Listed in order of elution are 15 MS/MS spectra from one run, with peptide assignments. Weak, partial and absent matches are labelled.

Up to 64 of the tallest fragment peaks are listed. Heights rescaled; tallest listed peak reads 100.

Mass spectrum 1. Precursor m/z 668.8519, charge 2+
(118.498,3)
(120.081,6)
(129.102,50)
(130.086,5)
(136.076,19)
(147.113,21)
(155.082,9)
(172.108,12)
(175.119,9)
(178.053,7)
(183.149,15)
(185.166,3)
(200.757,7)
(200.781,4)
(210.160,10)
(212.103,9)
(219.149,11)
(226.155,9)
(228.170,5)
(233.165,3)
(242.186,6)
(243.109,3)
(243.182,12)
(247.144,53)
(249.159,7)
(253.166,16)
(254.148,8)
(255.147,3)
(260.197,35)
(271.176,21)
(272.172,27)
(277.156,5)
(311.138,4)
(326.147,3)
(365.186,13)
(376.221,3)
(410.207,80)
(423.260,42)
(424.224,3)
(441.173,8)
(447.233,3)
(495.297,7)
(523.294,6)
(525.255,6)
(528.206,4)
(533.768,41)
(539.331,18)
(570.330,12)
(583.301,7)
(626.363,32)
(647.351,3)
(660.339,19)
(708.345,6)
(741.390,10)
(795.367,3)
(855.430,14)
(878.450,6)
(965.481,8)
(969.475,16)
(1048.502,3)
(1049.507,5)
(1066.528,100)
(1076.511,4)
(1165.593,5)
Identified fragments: 172.108 [b(1)], 175.119 [y(1)], 212.103 [PN internal], 243.182 [a(2)], 253.166 [b(2)-H2O], 254.148 [b(2)-NH3], 255.147 [y(2)-NH3], 271.176 [b(2)], 272.172 [y(2)], 326.147 [PNN internal], 441.173 [PNND internal], 525.255 [y(10)-NH3²⁺], 528.206 [PNNDS internal], 533.768 [y(10)²⁺], 539.331 [y(5)], 583.301 [y(11)²⁺], 626.363 [y(6)], 660.339 [prec-NH3²⁺], 741.390 [y(7)], 855.430 [y(8)], 969.475 [y(9)], 1048.502 [b(10)-NH3], 1049.507 [y(10)-NH3], 1066.528 [y(10)], 1165.593 [y(11)]
Likeliest peptide: [Carbamyl]-KVPNNDSPAVPR
Probability correct: 90%
Also possible: none
Modified residues: carbamylation on the N-terminus
Molecular formula: C56H93N19O19
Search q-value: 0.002

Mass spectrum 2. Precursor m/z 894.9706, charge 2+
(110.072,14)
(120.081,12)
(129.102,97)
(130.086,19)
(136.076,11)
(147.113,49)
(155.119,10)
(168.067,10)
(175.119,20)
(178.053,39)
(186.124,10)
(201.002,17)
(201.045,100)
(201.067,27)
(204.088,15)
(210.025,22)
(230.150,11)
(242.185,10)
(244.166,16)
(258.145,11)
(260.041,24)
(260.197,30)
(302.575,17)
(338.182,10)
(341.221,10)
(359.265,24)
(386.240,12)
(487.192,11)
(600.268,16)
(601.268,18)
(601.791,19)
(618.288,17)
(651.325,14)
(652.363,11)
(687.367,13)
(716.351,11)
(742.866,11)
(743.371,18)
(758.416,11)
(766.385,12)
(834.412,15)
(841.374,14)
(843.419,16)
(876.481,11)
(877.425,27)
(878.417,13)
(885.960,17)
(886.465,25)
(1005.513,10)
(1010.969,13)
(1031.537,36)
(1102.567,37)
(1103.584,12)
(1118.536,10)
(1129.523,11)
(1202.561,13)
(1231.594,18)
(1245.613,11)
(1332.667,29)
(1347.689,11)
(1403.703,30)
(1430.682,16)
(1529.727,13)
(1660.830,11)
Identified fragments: 129.102 [y(1)-H2O], 130.086 [y(1)-NH3], 147.113 [y(1)], 230.150 [b(2)], 242.185 [y(2)-H2O], 258.145 [TGV internal], 260.197 [y(2)], 359.265 [y(3)], 386.240 [b(4)], 601.791 [b(12)²⁺], 651.325 [b(13)²⁺], 687.367 [b(7)], 743.371 [y(14)-NH3²⁺], 758.416 [b(8)], 885.960 [prec-H2O²⁺], 886.465 [prec-NH3²⁺], 1031.537 [y(9)], 1102.567 [y(10)], 1202.561 [b(12)], 1332.667 [y(12)], 1403.703 [y(13)], 1430.682 [b(14)], 1529.727 [b(15)], 1660.830 [y(16)]
Likeliest peptide: KTGVATEAGD[Carbamidomethyl]TNVEVLK
Probability correct: 65%
Also possible: none

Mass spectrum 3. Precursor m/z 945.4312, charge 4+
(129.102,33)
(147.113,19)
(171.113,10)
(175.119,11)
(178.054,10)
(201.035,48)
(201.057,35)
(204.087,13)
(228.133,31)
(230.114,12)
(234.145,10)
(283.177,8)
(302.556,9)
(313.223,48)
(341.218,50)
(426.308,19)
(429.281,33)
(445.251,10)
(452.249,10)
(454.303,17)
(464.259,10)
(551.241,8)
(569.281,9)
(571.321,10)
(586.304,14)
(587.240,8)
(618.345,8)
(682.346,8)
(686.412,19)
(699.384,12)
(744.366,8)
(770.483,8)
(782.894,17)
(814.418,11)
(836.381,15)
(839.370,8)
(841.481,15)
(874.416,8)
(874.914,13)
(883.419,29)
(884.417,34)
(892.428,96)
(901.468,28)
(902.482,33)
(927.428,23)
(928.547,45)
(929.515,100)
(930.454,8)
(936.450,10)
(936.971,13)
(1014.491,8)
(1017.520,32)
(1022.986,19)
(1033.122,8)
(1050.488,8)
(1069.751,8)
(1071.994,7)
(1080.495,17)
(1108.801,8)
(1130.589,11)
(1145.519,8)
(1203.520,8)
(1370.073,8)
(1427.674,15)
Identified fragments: 129.102 [y(1)-H2O], 147.113 [y(1)], 171.113 [b(2)], 228.133 [b(3)], 283.177 [KPG internal], 313.223 [a(4)], 341.218 [b(4)], 426.308 [a(5)], 429.281 [y(4)], 454.303 [b(5)], 686.412 [y(6)], 744.366 [y(13)²⁺], 902.482 [y(8)], 930.454 [y(16)²⁺], 1014.491 [y(18)-NH3²⁺], 1017.520 [y(9)], 1022.986 [y(18)²⁺], 1071.994 [y(19)-NH3²⁺], 1080.495 [y(19)²⁺], 1108.801 [y(29)³⁺], 1130.589 [y(10)]
Likeliest peptide: LGGLITQNQDSSC[Carbamidomethyl]DEN[Deamidated]GQDEKNNEIDTDEKPGKK picked at isotope +1
Probability correct: 85%
Also possible: none
Modified residues: carbamidomethylation on C13 and deamidation on N16
Molecular formula: C151H245N45O66S

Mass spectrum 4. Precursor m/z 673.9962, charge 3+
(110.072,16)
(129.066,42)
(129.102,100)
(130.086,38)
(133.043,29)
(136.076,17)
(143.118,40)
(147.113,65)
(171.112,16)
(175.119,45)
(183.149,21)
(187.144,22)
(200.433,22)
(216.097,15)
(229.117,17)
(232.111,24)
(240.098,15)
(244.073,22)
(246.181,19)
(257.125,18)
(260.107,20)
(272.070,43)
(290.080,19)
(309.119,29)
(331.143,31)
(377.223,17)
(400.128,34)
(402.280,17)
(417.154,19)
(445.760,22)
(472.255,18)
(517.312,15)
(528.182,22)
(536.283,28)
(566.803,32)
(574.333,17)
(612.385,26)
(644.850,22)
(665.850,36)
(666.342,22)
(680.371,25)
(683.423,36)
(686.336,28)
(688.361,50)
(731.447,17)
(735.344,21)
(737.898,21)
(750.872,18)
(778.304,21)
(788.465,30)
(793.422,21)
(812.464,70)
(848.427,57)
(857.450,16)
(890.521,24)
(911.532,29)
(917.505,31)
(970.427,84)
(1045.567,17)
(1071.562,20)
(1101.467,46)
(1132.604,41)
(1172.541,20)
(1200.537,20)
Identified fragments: 133.043 [imm(C(cam))], 175.119 [y(1)], 272.070 [b(2)-H2O], 290.080 [b(2)], 400.128 [b(3)-H2O], 402.280 [y(3)], 417.154 [C[Carbamidomethyl]QQ internal], 528.182 [b(4)-H2O], 566.803 [y(9)²⁺], 574.333 [y(4)], 644.850 [y(11)²⁺], 688.361 [y(12)²⁺], 737.898 [y(13)²⁺], 788.465 [y(6)], 793.422 [y(14)-NH3²⁺], 857.450 [y(15)-NH3²⁺], 917.505 [y(7)], 1045.567 [y(8)], 1132.604 [y(9)]
Likeliest peptide: EC[Carbamidomethyl]QQVSGVSQETID[Carbamidomethyl]KVR
Probability correct: 45%
Also possible: EC[Carbamidomethyl]QQVSGVSQE[Carbamidomethyl]TIDKVR (prob. 25%)
Positional isomers that this scan does not fully resolve.

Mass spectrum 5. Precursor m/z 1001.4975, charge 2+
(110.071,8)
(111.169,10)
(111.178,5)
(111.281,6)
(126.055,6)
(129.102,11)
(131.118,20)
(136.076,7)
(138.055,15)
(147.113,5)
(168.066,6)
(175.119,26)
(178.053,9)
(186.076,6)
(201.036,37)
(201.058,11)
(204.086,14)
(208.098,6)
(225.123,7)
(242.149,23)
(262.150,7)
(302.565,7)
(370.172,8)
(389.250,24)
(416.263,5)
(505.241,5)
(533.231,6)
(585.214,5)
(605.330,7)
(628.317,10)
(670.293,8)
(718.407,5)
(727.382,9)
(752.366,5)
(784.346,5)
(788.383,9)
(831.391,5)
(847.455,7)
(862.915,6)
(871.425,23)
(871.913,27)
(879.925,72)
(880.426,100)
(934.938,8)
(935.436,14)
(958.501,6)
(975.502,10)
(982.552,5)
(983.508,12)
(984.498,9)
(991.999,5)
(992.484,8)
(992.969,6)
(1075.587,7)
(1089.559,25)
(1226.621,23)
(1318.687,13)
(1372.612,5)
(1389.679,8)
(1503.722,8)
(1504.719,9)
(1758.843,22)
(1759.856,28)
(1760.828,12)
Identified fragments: 110.071 [imm(H)], 136.076 [imm(Y)], 175.119 [y(1)], 225.123 [b(2)-NH3], 242.149 [b(2)], 370.172 [PSAN internal], 389.250 [y(3)], 605.330 [y(5)], 670.293 [PSANYH internal], 718.407 [y(6)], 752.366 [y(12)²⁺], 831.391 [y(14)²⁺], 847.455 [y(7)], 862.915 [b(15)²⁺], 871.425 [y(15)-NH3²⁺], 879.925 [y(15)²⁺], 880.426 [y(15)²⁺ isotope], 934.938 [y(16)-H2O²⁺], 935.436 [y(16)-NH3²⁺], 958.501 [y(8)-NH3], 975.502 [y(8)], 991.999 [prec-NH3²⁺], 1089.559 [y(9)], 1226.621 [y(10)], 1389.679 [y(11)], 1503.722 [y(12)], 1504.719 [y(12) isotope], 1758.843 [y(15)], 1759.856 [y(15) isotope]
Likeliest peptide: LQPSANYHNQELTDLTR picked at isotope +2
Probability correct: 99%
Also possible: none
Modified residues: none
Molecular formula: C85H134N26O30
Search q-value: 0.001

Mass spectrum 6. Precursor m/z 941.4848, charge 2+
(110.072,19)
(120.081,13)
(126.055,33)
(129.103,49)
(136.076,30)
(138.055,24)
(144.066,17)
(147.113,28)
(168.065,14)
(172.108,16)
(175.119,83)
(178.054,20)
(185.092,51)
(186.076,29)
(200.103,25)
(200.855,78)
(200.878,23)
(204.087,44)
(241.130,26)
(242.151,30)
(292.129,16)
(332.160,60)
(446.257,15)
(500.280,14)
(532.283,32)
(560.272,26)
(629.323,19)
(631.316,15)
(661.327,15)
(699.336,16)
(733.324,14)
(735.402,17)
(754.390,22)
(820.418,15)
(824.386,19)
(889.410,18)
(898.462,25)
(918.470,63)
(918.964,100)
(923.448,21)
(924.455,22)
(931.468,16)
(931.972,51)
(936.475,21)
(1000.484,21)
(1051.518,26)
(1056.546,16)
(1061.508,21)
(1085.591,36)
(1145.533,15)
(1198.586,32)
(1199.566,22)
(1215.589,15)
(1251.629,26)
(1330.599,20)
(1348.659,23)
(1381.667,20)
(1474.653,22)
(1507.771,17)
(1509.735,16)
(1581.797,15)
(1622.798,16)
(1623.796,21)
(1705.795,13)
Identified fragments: 136.076 [imm(Y)], 175.119 [y(1)], 241.130 [b(2)-NH3], 500.280 [b(4)], 532.283 [y(4)], 629.323 [b(5)], 661.327 [y(5)], 824.386 [y(6)], 931.468 [prec-H2O²⁺], 931.972 [prec-NH3²⁺], 1051.518 [y(8)], 1251.629 [y(10)], 1348.659 [b(11)], 1509.735 [y(12)], 1622.798 [y(13)], 1623.796 [y(13) isotope]
Likeliest peptide: TRLEETVNLYEQTQR picked at isotope +2
Probability correct: 99%
Also possible: none
Modified residues: none
Molecular formula: C79H130N24O29
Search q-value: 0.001

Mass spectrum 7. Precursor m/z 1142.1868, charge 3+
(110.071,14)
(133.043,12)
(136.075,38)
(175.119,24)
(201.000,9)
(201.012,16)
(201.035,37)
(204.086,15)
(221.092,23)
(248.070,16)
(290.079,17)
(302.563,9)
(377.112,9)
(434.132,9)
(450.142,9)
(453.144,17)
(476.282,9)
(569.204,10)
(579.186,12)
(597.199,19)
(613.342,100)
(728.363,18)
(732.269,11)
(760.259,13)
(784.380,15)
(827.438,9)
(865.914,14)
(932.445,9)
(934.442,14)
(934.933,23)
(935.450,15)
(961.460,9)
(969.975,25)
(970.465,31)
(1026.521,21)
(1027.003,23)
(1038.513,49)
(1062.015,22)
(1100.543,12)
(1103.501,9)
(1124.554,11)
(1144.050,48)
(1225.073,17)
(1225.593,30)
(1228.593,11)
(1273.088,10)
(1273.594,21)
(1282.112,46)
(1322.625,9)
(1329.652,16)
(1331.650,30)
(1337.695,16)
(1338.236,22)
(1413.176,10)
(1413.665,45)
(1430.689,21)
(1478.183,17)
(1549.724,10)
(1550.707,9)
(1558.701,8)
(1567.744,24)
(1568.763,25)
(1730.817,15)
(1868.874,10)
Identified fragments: 110.071 [imm(H)], 133.043 [imm(C(cam))], 136.075 [imm(Y)], 175.119 [y(1)], 221.092 [b(2)], 248.070 [SC[Carbamidomethyl] internal], 290.079 [C[Carbamidomethyl]E internal], 377.112 [SC[Carbamidomethyl]E internal], 434.132 [GSC[Carbamidomethyl]E internal], 450.142 [b(4)-H2O], 453.144 [C[Carbamidomethyl]EY internal], 476.282 [y(4)], 569.204 [a(5)], 579.186 [b(5)-H2O], 597.199 [b(5)], 613.342 [y(5)], 728.363 [y(6)], 732.269 [a(6)], 760.259 [b(6)], 784.380 [y(13)²⁺], 827.438 [y(7)], 865.914 [y(14)²⁺], 934.442 [y(15)²⁺], 961.460 [y(16)-NH3²⁺], 969.975 [y(16)²⁺], 1026.521 [y(17)²⁺], 1062.015 [y(18)²⁺], 1100.543 [y(9)], 1225.073 [y(20)²⁺], 1228.593 [y(10)], 1273.088 [y(21)-H2O²⁺], 1273.594 [y(21)-NH3²⁺], 1282.112 [y(21)²⁺], 1322.625 [y(22)-H2O²⁺], 1329.652 [y(11)], 1331.650 [y(22)²⁺], 1413.176 [y(23)²⁺], 1413.665 [y(12)-NH3], 1430.689 [y(12)], 1549.724 [y(13)-H2O], 1550.707 [y(13)-NH3], 1567.744 [y(13)], 1730.817 [y(14)]
Likeliest peptide: YGSC[Carbamidomethyl]EYVNYYAIAHYHTTQC[Carbamidomethyl]LVDHTTVR picked at isotope +3
Probability correct: 99%
Also possible: none
Modified residues: carbamidomethylation on C4 and carbamidomethylation on C20
Molecular formula: C151H217N41O47S2
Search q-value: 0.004

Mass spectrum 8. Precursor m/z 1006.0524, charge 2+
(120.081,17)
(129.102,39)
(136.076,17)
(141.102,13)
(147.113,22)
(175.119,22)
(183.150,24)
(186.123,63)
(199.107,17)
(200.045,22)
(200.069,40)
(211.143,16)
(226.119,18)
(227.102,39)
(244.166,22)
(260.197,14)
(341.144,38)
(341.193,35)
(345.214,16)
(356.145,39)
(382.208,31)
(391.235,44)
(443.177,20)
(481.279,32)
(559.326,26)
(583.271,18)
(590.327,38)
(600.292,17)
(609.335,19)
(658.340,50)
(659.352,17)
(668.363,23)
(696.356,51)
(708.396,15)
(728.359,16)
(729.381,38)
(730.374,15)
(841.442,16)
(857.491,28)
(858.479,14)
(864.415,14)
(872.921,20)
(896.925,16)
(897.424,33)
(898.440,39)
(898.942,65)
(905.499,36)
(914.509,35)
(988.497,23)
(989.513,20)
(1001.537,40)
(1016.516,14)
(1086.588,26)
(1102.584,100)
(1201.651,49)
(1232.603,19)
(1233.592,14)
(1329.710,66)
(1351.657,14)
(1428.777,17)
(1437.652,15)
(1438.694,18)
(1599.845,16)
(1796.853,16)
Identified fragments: 175.119 [y(1)], 226.119 [GPA internal], 382.208 [PLGN internal], 481.279 [PLGNV internal], 590.327 [y(5)], 609.335 [PLGNVQ internal], 857.491 [y(8)], 905.499 [y(18)²⁺], 914.509 [y(9)], 1001.537 [y(10)], 1102.584 [y(11)], 1201.651 [y(12)], 1329.710 [y(13)], 1428.777 [y(14)], 1599.845 [y(16)]
Likeliest peptide: SLPLGNVQVTSGPAVSTQVR picked at isotope +1
Probability correct: 99%
Also possible: none
Modified residues: none
Molecular formula: C86H148N26O29
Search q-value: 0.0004

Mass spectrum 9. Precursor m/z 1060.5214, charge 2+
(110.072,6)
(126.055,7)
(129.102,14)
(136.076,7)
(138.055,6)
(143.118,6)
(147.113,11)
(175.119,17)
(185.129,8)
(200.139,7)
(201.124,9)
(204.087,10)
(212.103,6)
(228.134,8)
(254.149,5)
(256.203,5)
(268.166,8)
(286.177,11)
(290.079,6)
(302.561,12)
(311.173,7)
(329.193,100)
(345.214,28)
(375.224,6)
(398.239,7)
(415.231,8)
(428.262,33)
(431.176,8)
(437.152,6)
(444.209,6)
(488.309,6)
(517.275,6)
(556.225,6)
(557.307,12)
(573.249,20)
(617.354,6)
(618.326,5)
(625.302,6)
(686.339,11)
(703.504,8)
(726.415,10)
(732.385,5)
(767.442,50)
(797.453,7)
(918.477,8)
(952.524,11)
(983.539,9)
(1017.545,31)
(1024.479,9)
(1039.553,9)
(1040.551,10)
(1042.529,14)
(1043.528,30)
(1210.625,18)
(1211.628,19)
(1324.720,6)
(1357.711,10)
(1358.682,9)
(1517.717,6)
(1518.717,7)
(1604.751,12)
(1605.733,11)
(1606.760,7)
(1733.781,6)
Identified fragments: 175.119 [y(1)], 185.129 [b(2)], 254.149 [VPG internal], 268.166 [b(3)-H2O], 286.177 [b(3)], 329.193 [y(3)], 428.262 [y(4)], 557.307 [y(5)], 767.442 [y(7)], 952.524 [y(9)], 1039.553 [y(10)], 1040.551 [y(10) isotope], 1210.625 [y(12)], 1211.628 [y(12) isotope], 1517.717 [y(14)], 1518.717 [y(14) isotope], 1604.751 [y(15)], 1733.781 [y(16)]
Likeliest peptide: IATVESC[Carbamidomethyl]FGNSGQPLEVPGR picked at isotope +2
Probability correct: 99%
Also possible: none
Modified residues: carbamidomethylation on C7
Molecular formula: C90H144N26O31S
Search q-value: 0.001

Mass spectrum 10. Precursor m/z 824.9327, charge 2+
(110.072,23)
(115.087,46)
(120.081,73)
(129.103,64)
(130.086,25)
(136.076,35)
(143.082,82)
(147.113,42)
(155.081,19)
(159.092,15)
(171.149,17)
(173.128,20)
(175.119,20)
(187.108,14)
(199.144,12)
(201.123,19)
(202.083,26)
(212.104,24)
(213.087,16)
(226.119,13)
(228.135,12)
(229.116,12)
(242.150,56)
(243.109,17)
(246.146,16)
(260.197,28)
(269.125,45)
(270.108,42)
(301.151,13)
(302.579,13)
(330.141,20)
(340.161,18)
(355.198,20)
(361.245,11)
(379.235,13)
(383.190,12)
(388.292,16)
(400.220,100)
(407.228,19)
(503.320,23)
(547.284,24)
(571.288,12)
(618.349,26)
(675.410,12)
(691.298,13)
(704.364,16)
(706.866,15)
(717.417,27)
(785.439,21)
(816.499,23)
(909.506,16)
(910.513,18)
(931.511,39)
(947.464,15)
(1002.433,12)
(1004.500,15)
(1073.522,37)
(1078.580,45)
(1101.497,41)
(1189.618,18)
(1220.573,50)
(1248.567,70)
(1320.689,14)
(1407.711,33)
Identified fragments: 115.087 [a(1)], 120.081 [imm(F)], 129.103 [y(1)-H2O], 130.086 [y(1)-NH3], 143.082 [b(1)], 147.113 [y(1)], 242.150 [b(2)], 260.197 [y(2)], 301.151 [VSN internal], 330.141 [SNQ internal], 388.292 [y(3)], 503.320 [y(4)], 571.288 [b(5)], 618.349 [y(5)], 704.364 [y(12)²⁺], 717.417 [y(6)], 931.511 [y(8)], 1078.580 [y(9)], 1189.618 [y(10)-NH3], 1320.689 [y(11)], 1407.711 [y(12)]
Likeliest peptide: [Carbamyl]-VVSNQFDVVDDKIK
Probability correct: 90%
Also possible: none
Modified residues: carbamylation on the N-terminus
Molecular formula: C72H117N19O25
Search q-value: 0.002

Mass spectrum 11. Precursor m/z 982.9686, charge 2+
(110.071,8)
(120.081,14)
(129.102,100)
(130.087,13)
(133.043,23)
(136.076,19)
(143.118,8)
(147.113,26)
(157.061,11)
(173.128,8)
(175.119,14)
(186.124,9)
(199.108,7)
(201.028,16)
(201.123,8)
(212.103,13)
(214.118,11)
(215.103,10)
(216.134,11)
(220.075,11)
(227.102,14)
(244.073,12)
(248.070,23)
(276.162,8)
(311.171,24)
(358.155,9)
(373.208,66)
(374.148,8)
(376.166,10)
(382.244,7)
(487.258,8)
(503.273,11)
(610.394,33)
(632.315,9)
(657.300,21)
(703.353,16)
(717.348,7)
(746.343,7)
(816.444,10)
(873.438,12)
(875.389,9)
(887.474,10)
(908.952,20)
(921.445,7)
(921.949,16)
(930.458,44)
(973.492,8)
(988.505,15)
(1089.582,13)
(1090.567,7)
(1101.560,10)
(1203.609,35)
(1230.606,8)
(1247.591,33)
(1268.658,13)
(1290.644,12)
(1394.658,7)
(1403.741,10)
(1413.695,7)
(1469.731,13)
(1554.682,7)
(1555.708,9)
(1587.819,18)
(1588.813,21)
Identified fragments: 120.081 [imm(F)], 129.102 [y(1)-H2O], 130.087 [y(1)-NH3], 133.043 [imm(C(cam))], 136.076 [imm(Y)], 147.113 [y(1)], 311.171 [b(3)], 610.394 [y(6)], 1247.591 [y(11)], 1394.658 [y(12)], 1554.682 [y(13)]
Likeliest peptide: VPNVC[Carbamidomethyl]FPGC[Carbamidomethyl]YC[Carbamidomethyl]PPGLVK picked at isotope +1
Probability correct: 90%
Also possible: none
Modified residues: carbamidomethylation on C5, carbamidomethylation on C9 and carbamidomethylation on C11
Molecular formula: C88H134N22O23S3
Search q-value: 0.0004

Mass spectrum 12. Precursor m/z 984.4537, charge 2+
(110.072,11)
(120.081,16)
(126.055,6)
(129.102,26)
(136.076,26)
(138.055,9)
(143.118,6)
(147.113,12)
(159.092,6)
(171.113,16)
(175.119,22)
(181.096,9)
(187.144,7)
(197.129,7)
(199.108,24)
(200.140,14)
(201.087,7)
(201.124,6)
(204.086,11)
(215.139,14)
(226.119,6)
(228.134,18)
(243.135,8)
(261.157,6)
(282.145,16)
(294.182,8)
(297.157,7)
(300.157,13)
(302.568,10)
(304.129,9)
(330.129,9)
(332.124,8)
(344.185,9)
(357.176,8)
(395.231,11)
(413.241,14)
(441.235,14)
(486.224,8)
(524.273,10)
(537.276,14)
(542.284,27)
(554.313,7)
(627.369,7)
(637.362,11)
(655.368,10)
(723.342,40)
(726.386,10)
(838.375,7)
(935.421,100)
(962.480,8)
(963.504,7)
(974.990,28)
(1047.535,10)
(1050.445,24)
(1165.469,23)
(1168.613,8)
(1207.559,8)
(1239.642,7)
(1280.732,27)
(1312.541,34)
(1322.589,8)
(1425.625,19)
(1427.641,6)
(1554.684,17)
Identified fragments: 120.081 [imm(F)], 171.113 [a(2)], 175.119 [y(1)], 181.096 [b(2)-H2O], 187.144 [TL-CO internal], 197.129 [TL-H2O internal], 199.108 [b(2)], 215.139 [TL internal], 243.135 [LE internal], 282.145 [b(3)-H2O], 300.157 [b(3)], 344.185 [TLE internal], 395.231 [b(4)-H2O], 413.241 [b(4)], 441.235 [PTLE internal], 524.273 [b(5)-H2O], 537.276 [y(4)], 542.284 [b(5)], 627.369 [a(6)], 637.362 [b(6)-H2O], 655.368 [b(6)], 723.342 [y(6)], 838.375 [y(7)], 935.421 [y(8)], 1050.445 [y(9)], 1165.469 [y(10)], 1312.541 [y(11)], 1425.625 [y(12)], 1554.684 [y(13)]
Likeliest peptide: TPTLELFDDPDGESFQR picked at isotope +1
Probability correct: 99%
Also possible: none
Modified residues: none
Molecular formula: C86H127N21O32
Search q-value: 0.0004

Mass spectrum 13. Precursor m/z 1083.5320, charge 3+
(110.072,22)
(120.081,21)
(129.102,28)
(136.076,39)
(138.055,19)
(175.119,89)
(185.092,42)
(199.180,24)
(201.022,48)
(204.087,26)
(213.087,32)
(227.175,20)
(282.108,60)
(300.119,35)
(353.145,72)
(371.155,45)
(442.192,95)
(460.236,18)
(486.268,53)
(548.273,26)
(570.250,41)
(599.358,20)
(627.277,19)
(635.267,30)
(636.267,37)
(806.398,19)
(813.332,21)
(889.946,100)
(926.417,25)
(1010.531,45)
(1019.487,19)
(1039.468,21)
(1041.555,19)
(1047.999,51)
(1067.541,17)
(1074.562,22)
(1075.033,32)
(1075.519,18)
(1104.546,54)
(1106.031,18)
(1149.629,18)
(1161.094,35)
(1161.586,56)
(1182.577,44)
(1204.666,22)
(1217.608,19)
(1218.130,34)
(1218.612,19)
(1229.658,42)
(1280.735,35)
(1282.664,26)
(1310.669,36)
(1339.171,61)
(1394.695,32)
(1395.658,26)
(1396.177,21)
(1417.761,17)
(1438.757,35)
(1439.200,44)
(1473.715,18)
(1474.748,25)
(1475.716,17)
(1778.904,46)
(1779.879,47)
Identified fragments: 110.072 [imm(H)], 120.081 [imm(F)], 136.076 [imm(Y)], 175.119 [y(1)], 185.092 [a(2)], 199.180 [II-CO internal], 213.087 [b(2)], 227.175 [II internal], 282.108 [b(3)-H2O], 300.119 [b(3)], 353.145 [b(4)-H2O], 371.155 [b(4)], 442.192 [b(5)], 486.268 [y(4)], 570.250 [b(6)], 599.358 [y(5)], 627.277 [b(7)], 813.332 [b(9)], 889.946 [y(15)²⁺], 926.417 [b(10)], 1010.531 [y(8)], 1019.487 [y(18)²⁺], 1039.468 [y(19)-NH3²⁺], 1047.999 [y(19)²⁺], 1104.546 [y(20)²⁺], 1161.094 [y(21)²⁺], 1161.586 [y(21)²⁺ isotope], 1182.577 [y(10)], 1217.608 [y(22)²⁺], 1310.669 [y(11)], 1339.171 [y(25)²⁺], 1394.695 [y(26)-NH3²⁺], 1473.715 [y(12)], 1778.904 [y(15)]
Likeliest peptide: DPSAAQGGEIILGGSDPAHYKGDFTYLPVDR picked at isotope +2
Probability correct: 99%
Also possible: none
Modified residues: none
Molecular formula: C144H216N38O48
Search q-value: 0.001

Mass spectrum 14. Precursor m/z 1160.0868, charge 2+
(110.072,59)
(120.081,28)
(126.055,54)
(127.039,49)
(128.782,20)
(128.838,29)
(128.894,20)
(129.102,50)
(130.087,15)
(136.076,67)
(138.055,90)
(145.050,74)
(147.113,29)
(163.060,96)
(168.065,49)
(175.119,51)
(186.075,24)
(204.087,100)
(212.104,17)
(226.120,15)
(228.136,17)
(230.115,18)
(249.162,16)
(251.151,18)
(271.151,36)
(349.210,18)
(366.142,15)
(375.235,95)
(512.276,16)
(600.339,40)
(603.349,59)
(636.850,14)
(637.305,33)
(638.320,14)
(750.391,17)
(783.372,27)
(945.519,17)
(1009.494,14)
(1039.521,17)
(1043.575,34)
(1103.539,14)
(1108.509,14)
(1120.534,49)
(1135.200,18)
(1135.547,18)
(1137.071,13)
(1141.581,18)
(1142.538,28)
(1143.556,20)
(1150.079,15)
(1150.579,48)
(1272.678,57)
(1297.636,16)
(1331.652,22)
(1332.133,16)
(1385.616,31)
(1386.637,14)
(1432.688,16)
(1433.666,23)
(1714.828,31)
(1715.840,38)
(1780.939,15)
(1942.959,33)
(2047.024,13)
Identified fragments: 120.081 [imm(F)], 175.119 [y(1)], 271.151 [b(3)], 375.235 [y(3)], 603.349 [y(5)], 1150.079 [prec-H2O²⁺], 1150.579 [prec-NH3²⁺], 1714.828 [b(15)], 1715.840 [b(15) isotope], 2047.024 [y(17)]
Likeliest peptide: GGRPNILNTFWQQSDLDLSR picked at isotope +2
Probability correct: 55%
Also possible: none

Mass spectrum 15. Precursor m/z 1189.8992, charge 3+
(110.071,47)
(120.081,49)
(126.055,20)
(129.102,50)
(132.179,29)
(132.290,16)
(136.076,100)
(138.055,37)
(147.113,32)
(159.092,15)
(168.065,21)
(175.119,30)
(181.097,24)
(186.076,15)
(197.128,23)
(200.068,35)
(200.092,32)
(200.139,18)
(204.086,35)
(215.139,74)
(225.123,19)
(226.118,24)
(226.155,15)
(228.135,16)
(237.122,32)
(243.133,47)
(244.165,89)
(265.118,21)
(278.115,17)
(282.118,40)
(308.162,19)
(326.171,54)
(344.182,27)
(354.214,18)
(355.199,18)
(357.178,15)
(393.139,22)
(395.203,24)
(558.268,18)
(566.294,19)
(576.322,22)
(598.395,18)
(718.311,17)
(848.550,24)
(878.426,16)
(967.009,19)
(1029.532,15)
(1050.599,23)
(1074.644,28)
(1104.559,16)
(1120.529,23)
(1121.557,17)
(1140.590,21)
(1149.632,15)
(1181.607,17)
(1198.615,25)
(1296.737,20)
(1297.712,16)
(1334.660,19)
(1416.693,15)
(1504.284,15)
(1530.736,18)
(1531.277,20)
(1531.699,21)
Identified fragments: 110.071 [imm(H)], 120.081 [imm(F)], 129.102 [y(1)-H2O], 136.076 [imm(Y)], 147.113 [y(1)], 215.139 [a(2)], 225.123 [b(2)-H2O], 226.118 [QP internal], 226.155 [y(2)-H2O], 237.122 [TY-CO internal], 243.133 [b(2)], 244.165 [y(2)], 265.118 [TY internal], 278.115 [YN internal], 326.171 [b(3)-H2O], 344.182 [b(3)], 354.214 [y(3)-H2O], 355.199 [y(3)-NH3], 393.139 [YND internal], 598.395 [y(5)], 718.311 [b(6)-H2O], 848.550 [y(7)], 967.009 [y(17)²⁺], 1050.599 [y(9)], 1140.590 [y(20)²⁺], 1296.737 [y(11)], 1334.660 [y(23)²⁺], 1530.736 [y(26)²⁺]
Likeliest peptide: ELTYNDYC[Carbamidomethyl]IDFTVHNDGNVFVSDHILLQPK picked at isotope +1
Probability correct: 85%
Also possible: none
Modified residues: carbamidomethylation on C8
Molecular formula: C160H236N40O51S
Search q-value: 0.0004

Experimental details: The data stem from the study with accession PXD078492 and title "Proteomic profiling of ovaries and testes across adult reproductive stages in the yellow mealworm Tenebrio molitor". Biological source: Tenebrio molitor. Recorded for this sample: material: ovary; time: 1 days post-eclosion. Proteins were digested with trypsin. Instrument: Q Exactive HF, HCD.